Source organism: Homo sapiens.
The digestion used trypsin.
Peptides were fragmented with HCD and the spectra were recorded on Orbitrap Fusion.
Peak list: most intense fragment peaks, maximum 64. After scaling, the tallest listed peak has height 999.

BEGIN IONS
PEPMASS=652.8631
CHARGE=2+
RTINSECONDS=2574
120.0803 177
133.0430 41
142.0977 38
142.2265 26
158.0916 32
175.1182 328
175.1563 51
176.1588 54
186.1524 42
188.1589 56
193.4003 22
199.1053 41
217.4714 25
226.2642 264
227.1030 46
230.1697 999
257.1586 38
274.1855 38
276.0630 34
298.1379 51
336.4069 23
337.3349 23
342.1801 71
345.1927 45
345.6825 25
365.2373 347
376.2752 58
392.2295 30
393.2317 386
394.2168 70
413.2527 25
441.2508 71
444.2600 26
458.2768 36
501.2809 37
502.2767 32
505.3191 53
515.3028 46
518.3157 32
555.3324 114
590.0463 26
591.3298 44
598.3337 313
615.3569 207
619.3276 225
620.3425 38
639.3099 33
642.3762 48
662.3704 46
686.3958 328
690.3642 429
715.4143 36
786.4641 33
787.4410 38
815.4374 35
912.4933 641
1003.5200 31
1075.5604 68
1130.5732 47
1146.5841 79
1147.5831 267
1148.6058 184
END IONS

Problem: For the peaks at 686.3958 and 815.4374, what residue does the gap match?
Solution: Taking the difference yields 129.0416, in agreement with glutamate (E), residue mass 129.0426.

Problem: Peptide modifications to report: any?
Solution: Yes. Modification entry: a TMT 6/10/11-plex tag on the N-terminus.

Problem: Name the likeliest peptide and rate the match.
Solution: (+229.16)-YPEAPPFVR
Certainty: 0.99

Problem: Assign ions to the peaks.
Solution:
- 120.08: immonium F
- 158.09: y1-NH3
- 175.12: y1
- 199.11: internal PE-CO
- 227.10: internal PE
- 230.17: cleaved tag
- 257.16: y2-NH3
- 274.19: y2
- 298.14: internal PEA
- 342.18: internal PPF
- 365.24: a1
- 393.23: b1
- 441.25: internal PPFV
- 501.28: y4-NH3
- 591.33: a3
- 598.33: y5-NH3
- 615.36: y5
- 619.33: b3
- 639.31: internal PEAPPF
- 662.37: a4
- 686.40: y6
- 690.36: b4
- 815.44: y7
- 912.49: y8

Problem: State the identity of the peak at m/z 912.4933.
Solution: What appears at m/z 912.4933 is y8, namely the last 8 residues (PEAPPFVR), charge 1+.

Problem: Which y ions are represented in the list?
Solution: y1, y2, y5, y6, y7 and y8.